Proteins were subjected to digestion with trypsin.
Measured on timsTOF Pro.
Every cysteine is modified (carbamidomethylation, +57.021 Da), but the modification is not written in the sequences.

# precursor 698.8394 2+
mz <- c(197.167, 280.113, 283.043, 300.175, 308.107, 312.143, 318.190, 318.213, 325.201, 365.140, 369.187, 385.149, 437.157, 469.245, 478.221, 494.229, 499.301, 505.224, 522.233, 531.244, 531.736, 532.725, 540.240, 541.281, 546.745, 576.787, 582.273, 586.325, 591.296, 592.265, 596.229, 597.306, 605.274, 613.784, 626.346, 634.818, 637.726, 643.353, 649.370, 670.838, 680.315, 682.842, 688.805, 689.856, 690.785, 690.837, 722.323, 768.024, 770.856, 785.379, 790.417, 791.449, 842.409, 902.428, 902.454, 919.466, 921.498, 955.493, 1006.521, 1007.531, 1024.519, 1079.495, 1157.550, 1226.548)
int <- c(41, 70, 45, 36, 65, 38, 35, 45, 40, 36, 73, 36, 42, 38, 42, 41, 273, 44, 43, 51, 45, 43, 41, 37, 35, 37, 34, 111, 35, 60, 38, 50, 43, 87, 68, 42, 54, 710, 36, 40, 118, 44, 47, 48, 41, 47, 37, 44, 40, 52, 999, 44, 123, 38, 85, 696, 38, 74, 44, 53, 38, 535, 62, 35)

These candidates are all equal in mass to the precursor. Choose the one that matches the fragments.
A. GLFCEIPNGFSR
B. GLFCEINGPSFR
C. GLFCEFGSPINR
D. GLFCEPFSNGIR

C

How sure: high
Interpreted peaks: 499.301 -> y4 | 586.325 -> y5 | 643.353 -> y6 | 790.417 -> y7 | 919.466 -> y8 | 1079.495 -> y9 | 540.240 -> y9^2 | 1226.548 -> y10 | 613.784 -> y10^2 | 478.221 -> b4 | 902.428 -> y8-NH3 | 531.244 -> y9-H2O^2 | 531.736 -> y9-NH3^2 | 605.274 -> y10-NH3^2 | 300.175 -> b3-H2O | 280.113 -> int(FC-CO) | 308.107 -> int(FC)